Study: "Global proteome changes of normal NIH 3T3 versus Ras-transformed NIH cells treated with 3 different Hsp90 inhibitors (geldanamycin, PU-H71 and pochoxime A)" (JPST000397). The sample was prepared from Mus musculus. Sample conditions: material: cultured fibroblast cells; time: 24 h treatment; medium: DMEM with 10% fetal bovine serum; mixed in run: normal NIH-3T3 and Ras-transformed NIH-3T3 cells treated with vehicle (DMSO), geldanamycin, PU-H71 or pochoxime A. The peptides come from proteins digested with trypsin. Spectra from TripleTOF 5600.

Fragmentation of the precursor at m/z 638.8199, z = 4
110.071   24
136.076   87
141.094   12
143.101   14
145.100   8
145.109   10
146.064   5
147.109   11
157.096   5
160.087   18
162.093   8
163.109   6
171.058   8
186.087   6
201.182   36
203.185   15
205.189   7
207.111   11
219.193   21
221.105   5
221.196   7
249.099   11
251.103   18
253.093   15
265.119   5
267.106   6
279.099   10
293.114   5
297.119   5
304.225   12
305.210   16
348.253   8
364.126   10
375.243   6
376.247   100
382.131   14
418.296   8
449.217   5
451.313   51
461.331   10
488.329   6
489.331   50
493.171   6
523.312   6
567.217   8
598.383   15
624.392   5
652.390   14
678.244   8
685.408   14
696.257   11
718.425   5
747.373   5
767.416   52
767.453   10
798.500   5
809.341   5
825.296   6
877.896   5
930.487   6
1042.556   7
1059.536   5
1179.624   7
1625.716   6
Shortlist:
1. [iTRAQ8plex]-ALYDYEGQEHDELSFK[iTRAQ8plex] [99%]
Mods: an iTRAQ 8-plex tag on the N-terminus and an iTRAQ 8-plex tag on K16
Monoisotopic mass: 2551.2692 Da
Precursor error: -7.3 ppm
Explained intensity: 60%
Cleavages seen: 13 of 15
Order not shown by the fragments: G7-E9
Fragment matches: imm. H at 110.071, imm. Y at 136.076, internal GQ at 186.087, internal EH-H2O at 249.099, internal HD at 253.093, internal EH at 267.106, cleaved tag at 305.210, a1 at 348.253, b1 at 376.247, internal EHD at 382.131, y1 at 451.313, a2 at 461.331, b2 at 489.331, y2 at 598.383, a3 at 624.392, b3 at 652.390, y3 at 685.408, y10^2+ at 747.373, b4 at 767.416, y4 at 798.500, b12^2+ at 877.896, b5 at 930.487, y6 at 1042.556, b6 at 1059.536, y7 at 1179.624, b11 at 1625.716